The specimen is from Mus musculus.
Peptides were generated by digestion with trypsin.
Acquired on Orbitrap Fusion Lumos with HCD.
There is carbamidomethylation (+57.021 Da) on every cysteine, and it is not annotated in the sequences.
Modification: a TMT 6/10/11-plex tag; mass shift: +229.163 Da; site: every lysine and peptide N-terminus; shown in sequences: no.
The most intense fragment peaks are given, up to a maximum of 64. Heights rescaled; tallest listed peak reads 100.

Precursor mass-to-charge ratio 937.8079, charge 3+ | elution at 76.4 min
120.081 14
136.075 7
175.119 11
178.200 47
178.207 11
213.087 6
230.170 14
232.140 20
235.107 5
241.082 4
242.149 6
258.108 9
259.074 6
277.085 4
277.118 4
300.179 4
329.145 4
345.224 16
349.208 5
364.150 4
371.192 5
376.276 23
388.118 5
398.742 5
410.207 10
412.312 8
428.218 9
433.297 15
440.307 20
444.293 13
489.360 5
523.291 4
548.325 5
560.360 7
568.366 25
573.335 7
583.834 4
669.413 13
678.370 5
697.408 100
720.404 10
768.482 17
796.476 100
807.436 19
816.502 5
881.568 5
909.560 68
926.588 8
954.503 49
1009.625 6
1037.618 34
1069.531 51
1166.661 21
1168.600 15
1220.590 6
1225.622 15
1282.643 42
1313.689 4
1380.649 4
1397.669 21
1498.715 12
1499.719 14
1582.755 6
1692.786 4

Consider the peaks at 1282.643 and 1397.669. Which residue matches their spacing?
Gap: 115.026 | Match: aspartate (D) | Residue mass: 115.027

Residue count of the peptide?
It contains 23 residues.

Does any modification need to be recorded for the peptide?
Yes; oxidation on M9.

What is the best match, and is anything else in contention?
PIQEVLQEM[+15.9949]TDGGVDFSFEVIGR, 99%

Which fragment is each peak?
  120.081 imm. F
  175.119 y1
  230.170 tag ion
  232.140 y2
  235.107 internal FS
  242.149 internal IQ
  258.108 internal QE
  259.074 internal EM[+15.9949]-18
  277.085 internal EM[+15.9949]
  277.118 internal FE
  329.145 internal DGGV
  345.224 y3
  364.150 internal SFE
  371.192 internal IQE
  412.312 a2
  440.307 b2
  444.293 y4
  568.366 b3
  573.335 y5
  669.413 a4
  697.408 b4
  720.404 y6
  768.482 a5
  796.476 b5
  807.436 y7
  881.568 a6
  909.560 b6
  954.503 y8
  1009.625 a7
  1037.618 b7
  1069.531 y9
  1166.661 b8
  1168.600 y10
  1225.622 y11
  1282.643 y12
  1313.689 b9
  1380.649 y13-17
  1397.669 y13
  1498.715 y14
  1499.719 y14 isotope

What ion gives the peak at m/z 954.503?
The annotation at m/z 954.503 is y8, which stands for the last 8 residues (FSFEVIGR), charge 1+.

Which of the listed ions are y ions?
y1, y2, y3, y4, y5, y6, y7, y8, y9, y10, y11, y12, y13 and y14.

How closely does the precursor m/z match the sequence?
The calculated m/z is 937.8073, so the error is +0.7 ppm.

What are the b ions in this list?
b2, b3, b4, b5, b6, b7, b8 and b9.